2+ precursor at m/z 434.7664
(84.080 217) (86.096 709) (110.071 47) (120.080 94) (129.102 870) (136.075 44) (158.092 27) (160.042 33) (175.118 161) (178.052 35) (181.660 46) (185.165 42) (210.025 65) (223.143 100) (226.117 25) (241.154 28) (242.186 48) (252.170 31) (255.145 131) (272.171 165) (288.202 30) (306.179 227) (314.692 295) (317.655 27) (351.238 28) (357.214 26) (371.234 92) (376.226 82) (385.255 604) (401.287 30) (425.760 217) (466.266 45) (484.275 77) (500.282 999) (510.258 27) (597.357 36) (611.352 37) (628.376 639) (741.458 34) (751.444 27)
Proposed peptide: [Formyl]-VLKDLPR - fairly high, 85%
Calculated monoisotopic mass: 867.5178 Da; Mass error: +0.5 ppm; Explained intensity: 76%; Bonds covered: 6 of 6
Explained peaks:
84.080,immonium K-NH3
86.096,immonium L/I
158.092,y1-NH3
175.118,y1
223.143,b2-H2O
241.154,b2
242.186,internal-LK
255.145,y2-NH3
272.171,y2
306.179,y5-NH3²⁺
314.692,y5²⁺
351.238,b3-H2O
357.214,internal-LKD
371.234,y6²⁺
385.255,y3
425.760,prec-H2O²⁺
466.266,b4-H2O
484.275,b4
500.282,y4
597.357,b5
611.352,y5-NH3
628.376,y5
741.458,y6

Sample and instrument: Species sampled: Mus musculus. Cleavage enzyme: trypsin. Instrument: Orbitrap Eclipse (fragmentation by HCD).